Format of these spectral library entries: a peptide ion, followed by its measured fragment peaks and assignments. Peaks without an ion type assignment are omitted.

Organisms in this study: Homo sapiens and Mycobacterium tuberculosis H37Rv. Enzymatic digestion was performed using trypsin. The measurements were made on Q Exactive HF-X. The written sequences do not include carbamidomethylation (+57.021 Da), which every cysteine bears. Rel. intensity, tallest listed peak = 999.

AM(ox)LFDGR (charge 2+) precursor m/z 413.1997
120.081 -> 419 = immonium F
155.081 -> 340 = b2-CH4SO
158.092 -> 106 = y1-NH3
175.119 -> 228 = y1
219.080 -> 535 = b2
232.140 -> 999 = y2
268.166 -> 47 = b3-CH4SO
330.140 -> 95 = y3-NH3
332.164 -> 86 = b3
347.167 -> 528 = y3
381.200 -> 280 = p-CH4SO^2
477.211 -> 38 = y4-NH3
494.236 -> 644 = y4
607.320 -> 958 = y5
Conf.: 99%